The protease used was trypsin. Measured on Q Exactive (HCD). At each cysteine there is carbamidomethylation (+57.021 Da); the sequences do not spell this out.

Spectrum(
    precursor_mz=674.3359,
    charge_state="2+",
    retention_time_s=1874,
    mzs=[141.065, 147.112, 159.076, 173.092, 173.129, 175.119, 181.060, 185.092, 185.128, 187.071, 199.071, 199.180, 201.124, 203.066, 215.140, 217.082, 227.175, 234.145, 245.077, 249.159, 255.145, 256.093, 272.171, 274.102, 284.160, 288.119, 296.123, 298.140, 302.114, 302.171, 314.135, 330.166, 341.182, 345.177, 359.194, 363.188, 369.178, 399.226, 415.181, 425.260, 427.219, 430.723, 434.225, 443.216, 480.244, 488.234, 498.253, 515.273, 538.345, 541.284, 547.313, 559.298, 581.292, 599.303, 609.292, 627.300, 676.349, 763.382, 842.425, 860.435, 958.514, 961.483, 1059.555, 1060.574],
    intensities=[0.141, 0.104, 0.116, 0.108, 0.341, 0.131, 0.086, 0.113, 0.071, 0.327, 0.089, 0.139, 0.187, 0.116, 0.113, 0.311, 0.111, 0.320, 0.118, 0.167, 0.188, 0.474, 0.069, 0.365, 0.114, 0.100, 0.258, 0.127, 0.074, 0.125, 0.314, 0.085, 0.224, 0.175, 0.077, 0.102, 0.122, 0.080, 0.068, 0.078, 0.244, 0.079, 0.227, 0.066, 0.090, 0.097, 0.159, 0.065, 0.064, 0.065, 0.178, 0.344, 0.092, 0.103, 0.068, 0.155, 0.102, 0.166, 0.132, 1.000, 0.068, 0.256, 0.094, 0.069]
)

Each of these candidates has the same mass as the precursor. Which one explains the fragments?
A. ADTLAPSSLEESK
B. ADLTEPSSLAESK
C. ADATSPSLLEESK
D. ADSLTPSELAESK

D = ADSLTPSELAESK. A count of matched b and y ions gives 6 for A, 8 for B, 5 for C and 13 for D.

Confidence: confident
Peaks accounted for:
860.44  y8
256.09  b3-H2O
274.10  b3
173.13  SL-CO internal
187.07  b2
234.15  y2
314.14  PSE internal
217.08  SE internal
296.12  PSE-H2O internal
961.48  y9
427.22  PSEL internal
434.23  y4
201.12  SL internal
547.31  y5
345.18  y3-H2O
763.38  y7
498.25  PSELA internal
627.30  PSELAE internal
842.43  y8-H2O
302.17  SLT internal
369.18  b4-H2O
203.07  DS internal
159.08  a2
284.16  SLT-H2O internal
185.09  PS internal
215.14  LT internal
147.11  y1
363.19  y3
676.35  y6
288.12  AES internal
488.23  b5
199.07  SE-H2O internal
330.17  y6-NH3^2
399.23  SLTP internal
430.72  y8^2
185.13  LA internal
415.18  TPSE internal
443.22  ELAE internal